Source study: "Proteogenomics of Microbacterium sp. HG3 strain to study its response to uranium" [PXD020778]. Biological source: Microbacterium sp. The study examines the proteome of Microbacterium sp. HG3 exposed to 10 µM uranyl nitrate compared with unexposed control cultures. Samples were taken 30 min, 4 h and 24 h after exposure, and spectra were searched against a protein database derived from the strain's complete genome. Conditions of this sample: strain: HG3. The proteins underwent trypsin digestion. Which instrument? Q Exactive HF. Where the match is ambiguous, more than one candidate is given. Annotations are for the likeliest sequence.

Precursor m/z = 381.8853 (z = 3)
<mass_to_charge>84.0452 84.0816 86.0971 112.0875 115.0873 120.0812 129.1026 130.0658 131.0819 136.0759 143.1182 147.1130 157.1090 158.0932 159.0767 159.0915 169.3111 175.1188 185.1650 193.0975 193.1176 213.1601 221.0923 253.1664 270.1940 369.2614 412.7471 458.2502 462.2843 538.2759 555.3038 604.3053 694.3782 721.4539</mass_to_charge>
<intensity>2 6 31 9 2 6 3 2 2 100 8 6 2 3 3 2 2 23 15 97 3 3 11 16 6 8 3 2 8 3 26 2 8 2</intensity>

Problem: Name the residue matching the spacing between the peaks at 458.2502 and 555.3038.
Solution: The gap comes to 97.0536. The residue that fits is proline (P), residue mass 97.0528.

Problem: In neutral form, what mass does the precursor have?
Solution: With 1.00728 as the proton mass, (m/z − 1.00728) × 3 = 1142.634 Da.

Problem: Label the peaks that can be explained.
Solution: y1 (175.1188) | y3 (458.2502) | y4 (555.3038) | y6++ (412.7471) | y7++ (462.2843) | b2 (221.0923) | y1-H2O (157.1090) | y1-NH3 (158.0932) | y4-NH3 (538.2759) | y5-NH3 (694.3782) | a2 (193.0975) | internal VI-CO (185.1650) | internal VI (213.1601) | internal IR (270.1940) | internal VIR (369.2614) | imm L/I (86.0971) | imm R-NH3 (112.0875) | imm Y (136.0759) | imm W (159.0915)

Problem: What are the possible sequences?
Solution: GYVIRPPWR
How sure: confident

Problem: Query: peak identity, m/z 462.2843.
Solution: For m/z 462.2843, the assignment is y7++: the last 7 residues (VIRPPWR), charge 2+.

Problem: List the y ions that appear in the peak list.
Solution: y1, y3, y4, y6 and y7.

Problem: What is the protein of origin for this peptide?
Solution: Mandelate racemase/muconate lactonizing enzyme family protein (NMQ05_06040, A0ACD4B9G3, Microbacterium maritypicum), residues 32 to 40; number of other genes with the same peptide: 2.

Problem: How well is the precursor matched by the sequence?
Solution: From the calculated m/z, 381.8856, an error of -0.7 ppm follows.